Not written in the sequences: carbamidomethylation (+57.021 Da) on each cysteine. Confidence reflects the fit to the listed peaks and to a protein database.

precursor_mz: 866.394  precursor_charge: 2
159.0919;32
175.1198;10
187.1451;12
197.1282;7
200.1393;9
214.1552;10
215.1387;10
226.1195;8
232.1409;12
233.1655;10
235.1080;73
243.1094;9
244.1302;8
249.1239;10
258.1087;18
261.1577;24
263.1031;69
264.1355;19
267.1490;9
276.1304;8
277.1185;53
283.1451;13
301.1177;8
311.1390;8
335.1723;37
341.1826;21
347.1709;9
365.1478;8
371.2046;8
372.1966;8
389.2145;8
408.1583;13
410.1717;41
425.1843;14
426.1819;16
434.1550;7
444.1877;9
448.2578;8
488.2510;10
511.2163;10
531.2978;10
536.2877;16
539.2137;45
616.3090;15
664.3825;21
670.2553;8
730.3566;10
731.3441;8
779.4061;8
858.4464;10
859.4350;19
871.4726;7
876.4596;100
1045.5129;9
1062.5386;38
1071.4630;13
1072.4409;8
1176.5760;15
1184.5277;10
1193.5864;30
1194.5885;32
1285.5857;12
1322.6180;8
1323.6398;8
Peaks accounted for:
159.09  imm W
235.11  a2
243.11  internal QN
244.13  y2-17
249.12  internal FE-28
261.16  y2
263.10  b2
277.12  internal FE
341.18  internal PDK
371.20  y3-18
389.21  y3
408.16  internal FEM
410.17  b3
488.25  internal PDKF
511.22  a4
536.29  y4
539.21  b4
616.31  internal PDKFQ
664.38  y5
670.26  b5
730.36  internal PDKFQN
779.41  y6
858.45  y7-18
859.44  y7-17
876.46  y7
1045.51  y8-17
1062.54  y8
1193.59  y9
1194.59  y9 13C
1322.62  y10
Proposed peptides: {"DFFEMWPDKFQNK": "99%"}
Mods: none
Intensity explained: 67%
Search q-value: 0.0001
Protein's organism: Bombyx mori

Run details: Organism(s): Bombyx mori. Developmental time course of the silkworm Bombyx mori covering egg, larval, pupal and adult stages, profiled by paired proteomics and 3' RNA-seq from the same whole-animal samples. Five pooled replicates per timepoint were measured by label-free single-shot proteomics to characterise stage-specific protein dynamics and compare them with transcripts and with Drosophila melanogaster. Proteins were proteolysed with trypsin. Fragmentation was carried out by HCD, with Orbitrap Exploris 480 as the instrument.